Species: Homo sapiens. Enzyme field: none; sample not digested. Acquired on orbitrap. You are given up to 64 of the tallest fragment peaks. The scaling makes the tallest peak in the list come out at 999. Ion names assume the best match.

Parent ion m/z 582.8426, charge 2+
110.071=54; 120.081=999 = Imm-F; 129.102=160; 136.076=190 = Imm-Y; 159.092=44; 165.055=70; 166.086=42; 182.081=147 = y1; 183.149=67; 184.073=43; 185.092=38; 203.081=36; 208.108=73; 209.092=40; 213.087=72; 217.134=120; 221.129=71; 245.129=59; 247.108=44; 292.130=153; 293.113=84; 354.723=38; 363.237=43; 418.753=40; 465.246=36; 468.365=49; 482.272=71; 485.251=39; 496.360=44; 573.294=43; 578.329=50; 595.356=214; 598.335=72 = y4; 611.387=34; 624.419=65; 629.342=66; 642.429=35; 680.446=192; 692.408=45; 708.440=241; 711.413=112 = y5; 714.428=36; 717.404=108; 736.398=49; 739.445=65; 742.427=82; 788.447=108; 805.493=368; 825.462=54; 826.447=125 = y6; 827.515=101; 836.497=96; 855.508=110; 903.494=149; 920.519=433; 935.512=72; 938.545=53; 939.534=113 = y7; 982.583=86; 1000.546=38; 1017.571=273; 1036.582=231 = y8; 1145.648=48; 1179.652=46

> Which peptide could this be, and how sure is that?
KPLDLFRLY
Confidence: high, 99%
Other candidates: none
Further peaks fit a co-eluting peptide: FPDLRLIQY (2+), giving 245.129 b2, 629.342 b5, 692.408 y5, 742.427 b6, 805.493 y6, 855.508 b7, 920.519 y7, 1017.571 y8